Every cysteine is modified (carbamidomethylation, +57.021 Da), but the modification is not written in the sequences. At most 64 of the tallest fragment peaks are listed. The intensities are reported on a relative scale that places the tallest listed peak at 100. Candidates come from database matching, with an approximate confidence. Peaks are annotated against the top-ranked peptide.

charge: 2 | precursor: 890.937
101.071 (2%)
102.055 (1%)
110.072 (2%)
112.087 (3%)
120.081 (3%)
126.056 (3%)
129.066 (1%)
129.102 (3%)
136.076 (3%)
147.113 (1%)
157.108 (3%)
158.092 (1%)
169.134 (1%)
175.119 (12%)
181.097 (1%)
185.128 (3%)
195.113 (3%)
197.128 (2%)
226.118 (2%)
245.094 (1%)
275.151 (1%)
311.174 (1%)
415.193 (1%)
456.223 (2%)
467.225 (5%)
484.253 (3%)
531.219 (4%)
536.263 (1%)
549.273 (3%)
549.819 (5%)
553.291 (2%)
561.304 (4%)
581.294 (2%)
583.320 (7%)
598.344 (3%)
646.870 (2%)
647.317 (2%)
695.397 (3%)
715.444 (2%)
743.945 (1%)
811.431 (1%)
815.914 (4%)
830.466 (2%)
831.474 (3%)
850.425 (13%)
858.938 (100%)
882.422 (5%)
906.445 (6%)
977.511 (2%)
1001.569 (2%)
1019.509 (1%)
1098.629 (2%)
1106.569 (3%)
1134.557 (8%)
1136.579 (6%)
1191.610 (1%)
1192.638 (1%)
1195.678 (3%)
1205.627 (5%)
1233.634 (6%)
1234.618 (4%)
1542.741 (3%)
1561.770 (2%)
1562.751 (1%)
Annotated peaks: 858.94 parent-CH4SO++; 175.12 y1; 1134.56 b9; 583.32 y5-CH4SO; 1233.63 b10; 906.45 b7; 1205.63 a10; 882.42 parent-NH3++; 531.22 y4-NH3; 157.11 y1-H2O; 484.25 y4-CH4SO; 136.08 immonium Y; 112.09 immonium R-NH3; 1106.57 a9; 120.08 immonium F; 647.32 y5; 811.43 y7-CH4SO; 158.09 y1-NH3; 102.06 immonium E
Putative peptide: RYNFPVEVEVPM(+15.99)ER
Certainty: high, 90%
Alternative assignments: -
Modifications: oxidation on M12
Bonds covered: 4 of 13
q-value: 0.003
Source protein: DNA-dependent protein kinase catalytic subunit (PRKDC, P78527)
Order taken from the database: R1-E7, V8-E9, P11-E13

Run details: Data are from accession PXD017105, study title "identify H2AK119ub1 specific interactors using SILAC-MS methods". Sample: Homo sapiens. The sample: strain: HEK293T; material: nuclear extract pull-down; extract: mononucleosome pull-down, in-gel digest; bait: H2AK119ub1 mononucleosome and unmodified H2A mononucleosome mixed. Digested with trypsin. Spectra were acquired by HCD fragmentation; the instrument was Q Exactive.